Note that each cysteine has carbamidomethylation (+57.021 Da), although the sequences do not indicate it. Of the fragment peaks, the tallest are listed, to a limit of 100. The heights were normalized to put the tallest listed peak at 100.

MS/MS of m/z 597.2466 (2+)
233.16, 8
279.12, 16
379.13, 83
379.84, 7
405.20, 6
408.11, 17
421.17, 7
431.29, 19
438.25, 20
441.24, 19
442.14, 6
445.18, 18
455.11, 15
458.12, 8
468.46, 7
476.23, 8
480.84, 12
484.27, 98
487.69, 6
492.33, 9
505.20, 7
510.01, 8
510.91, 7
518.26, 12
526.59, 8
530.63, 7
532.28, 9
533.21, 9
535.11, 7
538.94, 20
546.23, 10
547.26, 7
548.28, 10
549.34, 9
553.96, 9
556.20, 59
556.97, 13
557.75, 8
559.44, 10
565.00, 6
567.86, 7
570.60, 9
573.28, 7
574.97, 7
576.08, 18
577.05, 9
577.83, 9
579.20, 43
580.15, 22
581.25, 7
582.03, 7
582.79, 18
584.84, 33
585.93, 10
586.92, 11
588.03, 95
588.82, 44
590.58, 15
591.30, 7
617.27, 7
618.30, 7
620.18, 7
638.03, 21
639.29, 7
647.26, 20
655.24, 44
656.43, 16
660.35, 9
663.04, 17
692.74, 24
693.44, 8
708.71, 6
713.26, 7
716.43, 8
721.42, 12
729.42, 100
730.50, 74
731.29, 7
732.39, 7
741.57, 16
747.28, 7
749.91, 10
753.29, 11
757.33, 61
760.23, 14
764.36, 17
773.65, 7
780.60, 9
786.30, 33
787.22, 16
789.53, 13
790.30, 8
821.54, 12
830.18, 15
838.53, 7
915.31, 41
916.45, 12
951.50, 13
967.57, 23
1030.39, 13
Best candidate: YDEMVDFM(+15.99)K (99%)
PTMs: oxidation on M8 | Formula: C52H76N10O18S2 | Precursor mass error: +0.5 ppm | Share of listed intensity explained: 23% | Backbone bonds with an ion: 6 of 8 | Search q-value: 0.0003 | Taxon: Ceratopteris richardii | Neutral mass: 1192.479 Da
Assignments: 441.24 [y3] | 556.20 [y4] | 655.24 [y5] | 786.30 [y6] | 915.31 [y7] | 458.12 [y7 2+] | 1030.39 [y8] | 279.12 [b2] | 408.11 [b3] | 753.29 [b6] | 620.18 [b5-H2O] | 588.03 [precursor-H2O 2+] | 442.14 [y3 iso1] | 656.43 [y5 iso1] | 787.22 [y6 iso1] | 916.45 [y7 iso1]

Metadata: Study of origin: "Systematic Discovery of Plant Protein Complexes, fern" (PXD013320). Species sampled: Ceratopteris richardii. Digested with trypsin. The instrument was Orbitrap Fusion. MS2 resolution: low (0.5 m/z tolerance).